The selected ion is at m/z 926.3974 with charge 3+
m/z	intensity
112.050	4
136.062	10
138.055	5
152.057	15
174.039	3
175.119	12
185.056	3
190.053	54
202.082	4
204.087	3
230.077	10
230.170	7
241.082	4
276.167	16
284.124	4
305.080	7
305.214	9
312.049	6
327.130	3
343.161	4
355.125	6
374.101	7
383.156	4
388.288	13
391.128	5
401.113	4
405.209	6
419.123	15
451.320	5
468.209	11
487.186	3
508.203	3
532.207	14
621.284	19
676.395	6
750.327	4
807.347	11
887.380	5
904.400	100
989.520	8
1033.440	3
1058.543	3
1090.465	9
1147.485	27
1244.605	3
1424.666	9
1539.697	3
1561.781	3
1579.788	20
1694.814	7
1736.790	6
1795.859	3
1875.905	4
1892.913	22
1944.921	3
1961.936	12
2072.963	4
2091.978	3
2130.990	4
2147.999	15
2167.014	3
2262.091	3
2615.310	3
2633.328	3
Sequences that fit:
* (ac)-M(ox)DNLGES(ph)PTDK(tmtpro)GGEPGESEETR | 0.99
PTMs: acetylation on the N-terminus, oxidation on M1, phosphorylation on S7 and a TMTpro tag on K11; Molecular formula: C102[13C]7H175N28[15N]2O50PS; Monoisotopic mass: 2776.1707 Da; Error: -0.1 ppm; Share of listed intensity explained: 74%; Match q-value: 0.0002; Residues whose order the peaks leave open: G5-S7, S18-E19
Explained peaks: y1 = 175.119, y2 = 276.167, y3 = 405.209, y5 = 621.284, y6 = 750.327, y7 = 807.347, y8 = 904.400, y9 = 1033.440, y10 = 1090.465, y11 = 1147.485, y12 = 1579.788, y13 = 1694.814, y14 = 1795.859, y15 = 1892.913, b1 = 190.053, b2 = 305.080, b3 = 419.123, b4 = 532.207, y8-NH3 = 887.380, y12-H2O = 1561.781, y16-H3PO4 = 1961.936, y18-H3PO4 = 2147.999, b2-CH4SO = 241.082, b3-CH4SO = 355.125, b3-H2O = 401.113, b4-CH4SO = 468.209, a3 = 391.128, int DN-CO = 202.082, int DN = 230.077, int GEP = 284.124, int DNL = 343.161, int K(tmtpro)GGE = 676.395, whole tag = 305.214

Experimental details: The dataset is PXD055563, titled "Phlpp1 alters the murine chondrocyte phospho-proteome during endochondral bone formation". Sample origin: Mus musculus. Sample details: material: chondrocytes; extract: phosphopeptide enriched (Fe-NTA); fraction: 06. Peptides were produced with trypsin as the protease. MS/MS acquired on Orbitrap Fusion Lumos.